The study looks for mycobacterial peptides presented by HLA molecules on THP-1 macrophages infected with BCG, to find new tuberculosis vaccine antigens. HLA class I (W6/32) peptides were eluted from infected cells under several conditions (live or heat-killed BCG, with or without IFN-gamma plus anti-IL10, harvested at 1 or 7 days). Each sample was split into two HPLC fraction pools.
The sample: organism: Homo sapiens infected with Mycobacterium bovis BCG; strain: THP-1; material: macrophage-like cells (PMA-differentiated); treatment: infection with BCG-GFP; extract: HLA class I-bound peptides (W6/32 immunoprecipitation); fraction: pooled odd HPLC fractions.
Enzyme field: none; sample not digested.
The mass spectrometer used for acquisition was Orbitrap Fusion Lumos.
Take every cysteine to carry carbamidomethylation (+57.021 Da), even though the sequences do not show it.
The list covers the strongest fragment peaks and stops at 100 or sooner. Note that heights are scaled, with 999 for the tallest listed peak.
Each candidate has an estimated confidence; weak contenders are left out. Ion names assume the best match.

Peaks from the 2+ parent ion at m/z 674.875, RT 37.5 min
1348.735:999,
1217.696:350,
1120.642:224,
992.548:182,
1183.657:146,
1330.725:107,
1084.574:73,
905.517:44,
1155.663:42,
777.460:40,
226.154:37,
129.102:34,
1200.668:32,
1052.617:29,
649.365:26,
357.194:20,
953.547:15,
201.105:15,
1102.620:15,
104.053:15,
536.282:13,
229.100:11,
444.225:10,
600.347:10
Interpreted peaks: 104.05 -> imm M; 201.11 -> a2; 226.15 -> internal PK; 229.10 -> b2; 357.19 -> b3; 444.23 -> b4; 536.28 -> y4; 600.35 -> y10-H2O(2+); 649.37 -> y5; 777.46 -> y6; 905.52 -> y7; 992.55 -> y8; 1120.64 -> y9; 1155.66 -> a10; 1183.66 -> b10; 1200.67 -> y10-NH3; 1217.70 -> y10; 1348.74 -> p
What it could be: {"MPKSQKLRDVF": "99%"}
Modifications: none
Formula: C60H101N17O16S
Matched intensity: 89%
Cleavages seen: 8 of 10
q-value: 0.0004
From protein: 1-phosphatidylinositol 4,5-bisphosphate phosphodiesterase beta-2 (PLCB2, Q00722)
Observed mass: 1347.735 Da